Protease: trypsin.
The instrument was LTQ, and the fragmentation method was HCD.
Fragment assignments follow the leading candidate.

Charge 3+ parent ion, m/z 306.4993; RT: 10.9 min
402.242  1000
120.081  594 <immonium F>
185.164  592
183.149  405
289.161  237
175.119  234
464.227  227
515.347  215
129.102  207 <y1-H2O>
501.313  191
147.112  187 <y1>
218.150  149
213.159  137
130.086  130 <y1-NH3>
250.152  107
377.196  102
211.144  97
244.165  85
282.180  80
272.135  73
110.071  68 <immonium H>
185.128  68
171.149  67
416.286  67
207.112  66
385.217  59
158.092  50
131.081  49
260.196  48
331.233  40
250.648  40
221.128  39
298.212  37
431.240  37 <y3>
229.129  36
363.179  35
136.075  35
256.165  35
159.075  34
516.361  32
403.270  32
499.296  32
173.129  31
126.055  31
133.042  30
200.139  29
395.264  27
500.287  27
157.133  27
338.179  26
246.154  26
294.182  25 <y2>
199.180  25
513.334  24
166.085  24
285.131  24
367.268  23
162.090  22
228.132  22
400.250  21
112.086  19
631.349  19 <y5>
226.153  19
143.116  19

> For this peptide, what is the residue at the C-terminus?
That is lysine (K).

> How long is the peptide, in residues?
The peptide has 8 residues.

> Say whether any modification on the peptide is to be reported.
Negative.

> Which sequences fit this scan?
QSASIHFK, 0.95

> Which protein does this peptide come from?
Importin beta-like SAD2 homolog (At3g59020, F4J738), residues 57 to 64.

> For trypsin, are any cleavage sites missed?
None were missed.